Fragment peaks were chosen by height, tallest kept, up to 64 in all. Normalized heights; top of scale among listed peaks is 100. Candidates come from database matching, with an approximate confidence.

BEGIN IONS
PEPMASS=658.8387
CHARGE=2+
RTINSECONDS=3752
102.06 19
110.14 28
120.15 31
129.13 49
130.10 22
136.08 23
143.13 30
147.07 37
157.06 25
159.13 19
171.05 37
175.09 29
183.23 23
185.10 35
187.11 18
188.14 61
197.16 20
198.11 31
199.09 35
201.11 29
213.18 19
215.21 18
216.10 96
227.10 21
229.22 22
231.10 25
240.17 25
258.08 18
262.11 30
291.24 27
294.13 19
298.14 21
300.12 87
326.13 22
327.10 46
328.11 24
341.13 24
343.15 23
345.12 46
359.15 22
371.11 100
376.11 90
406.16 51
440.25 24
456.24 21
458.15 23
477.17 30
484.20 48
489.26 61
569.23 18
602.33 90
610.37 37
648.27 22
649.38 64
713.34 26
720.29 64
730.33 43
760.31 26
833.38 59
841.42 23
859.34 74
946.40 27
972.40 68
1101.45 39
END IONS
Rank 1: NTELEQLINDK
Posterior probability: 99%
Molecular formula: C55H93N15O22 | Matched intensity: 44% | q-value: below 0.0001 | Observed mass: 1315.663 Da | Residues the ladder does not order: N1-T2
Annotated peaks: y1 = 147.07; y2 = 262.11; y3 = 376.11; y4 = 489.26; y5 = 602.33; y6 = 730.33; y7 = 859.34; y8 = 972.40; y9 = 1101.45; b2 = 216.10; b3 = 345.12; b4 = 458.15; y1-H2O = 129.13; y3-NH3 = 359.15; y6-NH3 = 713.34; y7-H2O = 841.42; b2-H2O = 198.11; b2-NH3 = 199.09; b3-H2O = 327.10; b4-H2O = 440.25; b5-H2O = 569.23; a2 = 188.14

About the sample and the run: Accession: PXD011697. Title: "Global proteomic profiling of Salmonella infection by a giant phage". The material is from Salmonella phage SPN3US. Recorded for this sample: material: cells; medium: M9CA medium with glucose. Protease: trypsin. Instrument used: Orbitrap Fusion Lumos. Expect fragment mass errors of up to 0.5 m/z.